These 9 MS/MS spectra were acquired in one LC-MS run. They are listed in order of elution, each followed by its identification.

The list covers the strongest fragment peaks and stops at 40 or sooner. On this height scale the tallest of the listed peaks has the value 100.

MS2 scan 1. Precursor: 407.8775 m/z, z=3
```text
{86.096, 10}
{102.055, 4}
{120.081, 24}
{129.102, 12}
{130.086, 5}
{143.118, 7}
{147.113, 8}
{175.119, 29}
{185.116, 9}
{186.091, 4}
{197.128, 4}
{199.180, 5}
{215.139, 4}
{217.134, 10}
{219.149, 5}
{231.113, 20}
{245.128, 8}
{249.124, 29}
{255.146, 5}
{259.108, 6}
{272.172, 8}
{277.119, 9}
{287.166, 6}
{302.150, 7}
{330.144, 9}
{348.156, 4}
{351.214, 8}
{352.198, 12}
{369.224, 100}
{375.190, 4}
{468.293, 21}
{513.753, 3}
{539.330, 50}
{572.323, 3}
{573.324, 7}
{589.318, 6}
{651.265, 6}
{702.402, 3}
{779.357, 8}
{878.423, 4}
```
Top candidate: VPFVKEDMEK
Probability: 0.90
Explained peaks:
imm. F: 120.081
y1-H2O: 129.102
y1: 147.113
y6: 779.357
y5: 651.265
y1-NH3: 130.086
y7: 878.423
imm. E: 102.055
b2: 197.128
Another precursor seems to contribute: EFAVPPR [z=2] - y1 175.119, y2 272.172, b2 277.119, b3 348.156, y3 369.224, y4 468.293, y5 539.330

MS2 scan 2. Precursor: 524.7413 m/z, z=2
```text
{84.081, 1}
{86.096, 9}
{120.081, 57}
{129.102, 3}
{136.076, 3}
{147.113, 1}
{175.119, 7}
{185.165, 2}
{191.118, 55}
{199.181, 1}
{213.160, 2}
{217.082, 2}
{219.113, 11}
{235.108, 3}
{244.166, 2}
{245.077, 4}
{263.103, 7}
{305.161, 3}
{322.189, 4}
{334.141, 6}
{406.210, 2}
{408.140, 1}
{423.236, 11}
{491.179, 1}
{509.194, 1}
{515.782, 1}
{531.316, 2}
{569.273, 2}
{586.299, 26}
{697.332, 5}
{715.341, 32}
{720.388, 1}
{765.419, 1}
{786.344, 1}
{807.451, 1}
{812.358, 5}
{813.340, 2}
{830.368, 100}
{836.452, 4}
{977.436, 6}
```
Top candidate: AFDEYTFR
Probability: 0.99
Explained peaks:
y6: 830.368
imm. F: 120.081
a2: 191.118
y5: 715.341
y4: 586.299
b2: 219.113
y3: 423.236
y1: 175.119
internal FD: 263.103
y7: 977.436
b3: 334.141
y6-H2O: 812.358
y5-H2O: 697.332
internal DE: 245.077
y2: 322.189
imm. Y: 136.076
y2-NH3: 305.161
internal FD-CO: 235.108
y3-NH3: 406.210
y6-NH3: 813.340
internal DE-CO: 217.082
y4-NH3: 569.273
internal DEY: 408.140

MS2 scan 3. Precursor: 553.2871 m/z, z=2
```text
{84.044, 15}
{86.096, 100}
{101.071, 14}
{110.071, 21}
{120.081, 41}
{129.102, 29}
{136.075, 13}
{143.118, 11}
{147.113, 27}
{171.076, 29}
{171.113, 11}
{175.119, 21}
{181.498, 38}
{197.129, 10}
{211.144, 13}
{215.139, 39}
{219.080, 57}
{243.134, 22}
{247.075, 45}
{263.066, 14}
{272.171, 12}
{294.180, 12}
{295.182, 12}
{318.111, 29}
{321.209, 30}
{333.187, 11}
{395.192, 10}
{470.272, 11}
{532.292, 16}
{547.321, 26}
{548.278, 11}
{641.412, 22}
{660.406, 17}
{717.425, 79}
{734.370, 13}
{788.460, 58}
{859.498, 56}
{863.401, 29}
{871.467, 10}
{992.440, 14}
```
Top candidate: DMAAGLTITGR
Probability: 0.99
Explained peaks:
imm. L/I: 86.096
y7: 717.425
y8: 788.460
a2: 219.080
y9: 859.498
b2: 247.075
internal LT: 215.139
b3: 318.111
y5: 547.321
y1: 175.119
y6: 660.406
internal GL: 171.113
y3: 333.187
internal GL-CO: 143.118
internal LT-H2O: 197.129

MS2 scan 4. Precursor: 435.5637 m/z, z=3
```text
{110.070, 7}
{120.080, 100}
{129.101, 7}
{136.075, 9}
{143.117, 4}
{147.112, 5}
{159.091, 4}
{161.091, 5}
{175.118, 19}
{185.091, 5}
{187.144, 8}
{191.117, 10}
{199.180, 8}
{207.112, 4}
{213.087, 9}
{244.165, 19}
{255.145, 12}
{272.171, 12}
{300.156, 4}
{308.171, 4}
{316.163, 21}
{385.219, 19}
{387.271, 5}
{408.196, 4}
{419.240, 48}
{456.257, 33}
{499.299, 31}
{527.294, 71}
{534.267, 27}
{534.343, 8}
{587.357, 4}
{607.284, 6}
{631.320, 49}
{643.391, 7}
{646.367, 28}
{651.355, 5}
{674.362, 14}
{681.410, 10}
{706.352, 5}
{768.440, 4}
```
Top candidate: RLDAAFPDFPR
Probability: 0.99
Explained peaks:
imm. F: 120.080
b5: 527.294
y5: 631.320
y3: 419.240
b4: 456.257
a5: 499.299
a6: 646.367
y4: 534.267
y5^2: 316.163
b3: 385.219
y1: 175.118
b6: 674.362
y2: 272.171
y2-NH3: 255.145
internal PD: 213.087
internal PD-CO: 185.091
internal LDA: 300.156

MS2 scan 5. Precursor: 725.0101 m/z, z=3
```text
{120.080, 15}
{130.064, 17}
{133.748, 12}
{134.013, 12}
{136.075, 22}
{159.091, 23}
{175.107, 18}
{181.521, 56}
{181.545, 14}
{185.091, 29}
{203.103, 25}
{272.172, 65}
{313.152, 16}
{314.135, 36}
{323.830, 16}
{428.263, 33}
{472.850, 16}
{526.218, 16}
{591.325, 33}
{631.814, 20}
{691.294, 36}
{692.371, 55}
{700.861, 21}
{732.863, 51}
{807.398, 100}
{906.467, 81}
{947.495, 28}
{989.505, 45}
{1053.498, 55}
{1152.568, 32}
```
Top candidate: TTEFTEPSQVM(+15.99)VDTYGVPR
Probability: 0.99
Explained peaks:
y7: 807.398
y8: 906.467
y2: 272.172
y6: 692.371
y9: 1053.498
y13^2: 732.863
y9-CH4SO: 989.505
b3-H2O: 314.135
b6-H2O: 691.294
y4: 428.263
y5: 591.325
y10: 1152.568
b2-H2O: 185.091
b2: 203.103
imm. Y: 136.075
y13-CH4SO^2: 700.861
y11-H2O^2: 631.814
a2: 175.107
internal PSQ: 313.152
imm. F: 120.080

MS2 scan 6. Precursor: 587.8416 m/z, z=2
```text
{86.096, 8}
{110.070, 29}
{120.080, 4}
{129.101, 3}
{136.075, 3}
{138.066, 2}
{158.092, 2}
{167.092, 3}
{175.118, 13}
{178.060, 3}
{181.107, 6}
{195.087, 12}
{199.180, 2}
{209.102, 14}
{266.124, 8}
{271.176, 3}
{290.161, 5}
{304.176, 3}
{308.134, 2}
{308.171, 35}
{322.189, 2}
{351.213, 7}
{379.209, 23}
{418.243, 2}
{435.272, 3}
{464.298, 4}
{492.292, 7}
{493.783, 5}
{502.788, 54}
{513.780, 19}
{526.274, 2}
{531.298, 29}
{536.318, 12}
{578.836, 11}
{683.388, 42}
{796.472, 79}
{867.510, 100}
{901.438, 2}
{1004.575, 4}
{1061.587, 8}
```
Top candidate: IGHALFTFLR
Probability: 0.99
Explained peaks:
y7: 867.510
y6: 796.472
y8^2: 502.788
y5: 683.388
b3: 308.171
imm. H: 110.070
y9^2: 531.298
b4: 379.209
internal HA: 209.102
y1: 175.118
internal GH: 195.087
y4: 536.318
precursor-H2O^2: 578.836
internal GHA: 266.124
y9: 1061.587
imm. L/I: 86.096
a4: 351.213
b5: 492.292
internal HA-CO: 181.107
b3-H2O: 290.161
y8-H2O^2: 493.783
imm. F: 120.080
y8: 1004.575
a5: 464.298
y3: 435.272
internal GH-CO: 167.092
y2-NH3: 271.176
internal HAL: 322.189
y3-NH3: 418.243
y1-NH3: 158.092

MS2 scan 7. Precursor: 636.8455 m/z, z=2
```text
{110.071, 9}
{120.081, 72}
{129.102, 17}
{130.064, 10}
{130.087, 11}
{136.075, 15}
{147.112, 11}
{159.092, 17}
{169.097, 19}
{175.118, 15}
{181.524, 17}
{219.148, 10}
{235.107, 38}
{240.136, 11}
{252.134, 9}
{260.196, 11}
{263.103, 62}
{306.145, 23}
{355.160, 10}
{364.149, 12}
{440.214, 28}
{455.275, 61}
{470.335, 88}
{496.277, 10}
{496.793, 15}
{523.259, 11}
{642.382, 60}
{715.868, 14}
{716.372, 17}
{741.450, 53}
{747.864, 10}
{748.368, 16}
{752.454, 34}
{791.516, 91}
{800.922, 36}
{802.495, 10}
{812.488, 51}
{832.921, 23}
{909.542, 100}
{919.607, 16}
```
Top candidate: FDTPAVGDPLLK
Probability: 0.99
Explained peaks:
y9: 909.542
y4: 470.335
imm. F: 120.081
b2: 263.103
y9^2: 455.275
y6: 642.382
y7: 741.450
y8: 812.488
a2: 235.107
internal PAVGD: 440.214
internal PA: 169.097
y1-H2O: 129.102
y10-H2O^2: 496.793
b3: 364.149
y1: 147.112
y2: 260.196
y1-NH3: 130.087

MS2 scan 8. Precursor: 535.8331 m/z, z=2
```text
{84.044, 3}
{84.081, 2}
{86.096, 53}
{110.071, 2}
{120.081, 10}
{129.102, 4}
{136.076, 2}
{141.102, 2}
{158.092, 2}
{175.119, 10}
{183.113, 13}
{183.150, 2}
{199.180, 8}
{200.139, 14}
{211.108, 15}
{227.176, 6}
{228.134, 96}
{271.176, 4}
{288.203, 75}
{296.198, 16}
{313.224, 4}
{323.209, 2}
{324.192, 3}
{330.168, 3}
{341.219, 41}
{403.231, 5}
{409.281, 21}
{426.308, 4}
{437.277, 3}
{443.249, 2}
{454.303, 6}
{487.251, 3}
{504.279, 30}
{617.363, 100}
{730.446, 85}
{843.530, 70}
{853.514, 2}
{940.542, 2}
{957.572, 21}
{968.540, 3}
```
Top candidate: LNLLITDLR
Probability: 0.99
Explained peaks:
y5: 617.363
b2: 228.134
y6: 730.446
y2: 288.203
y7: 843.530
imm. L/I: 86.096
b3: 341.219
y4: 504.279
y8: 957.572
b2-NH3: 211.108
a2: 200.139
y1: 175.119
internal LL-CO: 199.180
internal LL: 227.176
b4: 454.303
y3: 403.231
y2-NH3: 271.176
a4: 426.308
a3: 313.224
y4-NH3: 487.251
b3-NH3: 324.192
b4-NH3: 437.277
internal ITD: 330.168
b3-H2O: 323.209
internal LITD: 443.249
y1-NH3: 158.092
y8-NH3: 940.542

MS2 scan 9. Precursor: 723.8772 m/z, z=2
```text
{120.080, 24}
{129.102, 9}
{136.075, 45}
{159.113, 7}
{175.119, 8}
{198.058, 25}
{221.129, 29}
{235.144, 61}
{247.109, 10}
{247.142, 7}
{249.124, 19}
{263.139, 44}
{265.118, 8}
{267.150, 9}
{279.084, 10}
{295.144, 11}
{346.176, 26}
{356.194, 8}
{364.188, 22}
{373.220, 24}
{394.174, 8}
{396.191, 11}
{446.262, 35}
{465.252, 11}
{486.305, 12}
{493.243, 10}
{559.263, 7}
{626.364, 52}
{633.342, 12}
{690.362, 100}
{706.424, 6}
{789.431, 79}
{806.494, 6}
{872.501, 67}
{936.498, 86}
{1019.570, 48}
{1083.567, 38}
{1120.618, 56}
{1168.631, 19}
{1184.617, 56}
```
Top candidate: VYTFFVGM(+15.99)LPTR
Probability: 0.99
Explained peaks:
y6: 690.362
y8: 936.498
y7: 789.431
y8-CH4SO: 872.501
a2: 235.144
y10: 1184.617
y10-CH4SO: 1120.618
y6-CH4SO: 626.364
y9-CH4SO: 1019.570
imm. Y: 136.075
b2: 263.139
y9: 1083.567
internal TF-CO: 221.129
b3-H2O: 346.176
imm. F: 120.080
y3: 373.220
b3: 364.188
internal TF: 249.124
y5: 633.342
y4: 486.305
internal TFF: 396.191
internal FF: 295.144
b4-H2O: 493.243
internal YT-H2O: 247.109
internal FF-CO: 267.150
y3-NH3: 356.194
y1: 175.119
internal YT: 265.118

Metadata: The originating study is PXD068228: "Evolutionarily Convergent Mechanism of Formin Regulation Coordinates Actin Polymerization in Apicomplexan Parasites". Source species: Toxoplasma gondii ME49. The sample: strain: ME49; extract: in-gel tryptic digest. The protease used was trypsin. Spectrometer: Orbitrap Eclipse.